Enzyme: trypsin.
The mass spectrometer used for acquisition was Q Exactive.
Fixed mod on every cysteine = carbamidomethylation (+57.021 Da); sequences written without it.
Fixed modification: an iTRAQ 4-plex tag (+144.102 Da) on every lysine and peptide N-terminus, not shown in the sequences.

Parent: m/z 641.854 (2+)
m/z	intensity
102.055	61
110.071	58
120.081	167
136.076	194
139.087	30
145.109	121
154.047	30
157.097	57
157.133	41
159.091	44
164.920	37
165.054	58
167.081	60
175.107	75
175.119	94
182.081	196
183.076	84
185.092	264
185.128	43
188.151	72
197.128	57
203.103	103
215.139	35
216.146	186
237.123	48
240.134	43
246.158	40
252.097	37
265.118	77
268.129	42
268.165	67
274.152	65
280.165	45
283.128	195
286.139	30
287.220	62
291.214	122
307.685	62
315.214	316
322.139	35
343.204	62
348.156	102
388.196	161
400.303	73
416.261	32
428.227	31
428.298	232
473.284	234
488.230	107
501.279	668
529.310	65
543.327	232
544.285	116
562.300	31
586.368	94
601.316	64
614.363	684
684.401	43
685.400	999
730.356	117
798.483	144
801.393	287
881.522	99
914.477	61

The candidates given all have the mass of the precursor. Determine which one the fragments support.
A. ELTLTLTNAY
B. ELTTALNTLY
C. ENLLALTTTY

Option: C; peptide: ENLLALTTTY. Matched b and y fragment ions: 2 for A, 2 for B and 8 for C.

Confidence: 99%
Interpreted peaks: 182.081 y1+ | 283.128 y2+ | 274.152 b1+ | 388.196 b2+ | 501.279 b3+ | 614.363 b4+ | 685.400 b5+ | 798.483 b6+ | 265.118 y2-H2O+ | 881.522 b7-H2O+ | 246.158 a1+ | 473.284 a3+ | 586.368 a4+ | 157.133 int(LA-CO) | 175.107 int(TT-CO) | 185.092 int(TT-H2O) | 185.128 int(LA) | 197.128 int(LT-H2O) | 203.103 int(TT) | 215.139 int(LT) | 102.055 Imm-E | 136.076 Imm-Y | 145.109 tag ion